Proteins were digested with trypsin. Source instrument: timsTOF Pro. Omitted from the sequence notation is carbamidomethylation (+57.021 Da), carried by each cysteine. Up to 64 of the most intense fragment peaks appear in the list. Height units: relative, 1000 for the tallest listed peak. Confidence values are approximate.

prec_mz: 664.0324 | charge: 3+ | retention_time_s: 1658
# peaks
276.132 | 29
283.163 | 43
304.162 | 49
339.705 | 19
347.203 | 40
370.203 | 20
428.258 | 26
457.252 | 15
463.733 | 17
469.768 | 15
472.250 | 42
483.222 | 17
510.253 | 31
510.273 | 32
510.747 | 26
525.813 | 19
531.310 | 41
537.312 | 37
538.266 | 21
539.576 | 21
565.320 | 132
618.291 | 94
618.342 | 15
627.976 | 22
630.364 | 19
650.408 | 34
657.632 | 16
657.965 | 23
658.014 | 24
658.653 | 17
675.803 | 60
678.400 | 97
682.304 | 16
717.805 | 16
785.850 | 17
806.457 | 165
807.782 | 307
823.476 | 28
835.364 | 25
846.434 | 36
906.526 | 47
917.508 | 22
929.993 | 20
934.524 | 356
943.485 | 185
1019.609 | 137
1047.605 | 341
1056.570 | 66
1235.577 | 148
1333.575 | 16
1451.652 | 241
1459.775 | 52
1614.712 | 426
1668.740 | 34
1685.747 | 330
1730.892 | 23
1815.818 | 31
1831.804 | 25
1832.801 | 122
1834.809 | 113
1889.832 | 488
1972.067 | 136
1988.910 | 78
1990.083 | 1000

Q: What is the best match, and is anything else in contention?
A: RGTIHLQQLPNNSPSSLK - confident, 99%

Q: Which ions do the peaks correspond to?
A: 1990.08: precursor, 934.52: b8, 1047.61: b9, 943.49: y9, 806.46: b7, 1019.61: a9, 565.32: b5, 678.40: b6, 1056.57: y10, 1459.78: b13, 906.53: a8, 283.16: b5^2, 472.25: y9^2, 531.31: y5, 846.43: y8, 650.41: a6, 428.26: b4, 1730.89: b16, 917.51: y17^2, 339.71: b6^2, 463.73: y9-NH3^2, 618.34: y6
Apparently also in the isolation window: VGFAYTDTDRENYNPAR (3+), giving 457.25: y4, 538.27: b5, 1235.58: y10, 1451.65: y12, 1614.71: y13, 1685.75: y14, 1889.83: y16